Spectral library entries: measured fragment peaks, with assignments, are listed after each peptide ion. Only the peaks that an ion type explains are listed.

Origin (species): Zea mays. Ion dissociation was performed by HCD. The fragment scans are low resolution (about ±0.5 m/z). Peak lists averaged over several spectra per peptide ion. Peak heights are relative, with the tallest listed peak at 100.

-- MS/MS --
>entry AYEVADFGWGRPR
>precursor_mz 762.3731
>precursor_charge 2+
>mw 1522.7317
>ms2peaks
135.99 | 17 "imm(Y)"; 159.07 | 4 "imm(W)"; 175.11 | 7 "y1+"; 207.16 | 25 "a2+"; 235.17 | 24 "b2+"; 272.24 | 13 "y2+"; 364.26 | 21 "b3+"; 365.21 | 4 "b3+ M+1"; 435.30 | 3 "a4+"; 438.43 | 100 "y7++"
463.34 | 5 "b4+"; 468.39 | 5 "y4-NH3+"; 485.35 | 3 "y4+"; 531.30 | 3 "y9++"; 581.01 | 19 "y10++"; 645.55 | 8 "y11++"; 649.40 | 4 "b6+"; 654.41 | 4 "y5-NH3+"; 671.54 | 3 "y5+"; 711.49 | 10 "y6-NH3+"
712.45 | 3 "y6-NH3+ M+1"; 727.08 | 6 "y12++"; 728.53 | 7 "y6+"; 729.46 | 3 "y6+ M+1"; 858.56 | 11 "y7-NH3+"; 859.57 | 4 "y7-NH3+ M+1"; 875.58 | 17 "y7+"; 876.60 | 6 "y7+ M+1"; 973.58 | 12 "y8-NH3+"; 974.60 | 3 "y8-NH3+ M+1"
990.61 | 7 "y8+"; 1044.55 | 16 "y9-NH3+"; 1045.56 | 6 "y9-NH3+ M+1"; 1061.61 | 7 "y9+"; 1062.66 | 3 "y9+ M+1"; 1143.65 | 6 "y10-NH3+"; 1252.65 | 5 "b11+"; 1253.79 | 3 "b11+ M+1"; 1272.73 | 5 "y11-NH3+"
Confidence: very strong, 99%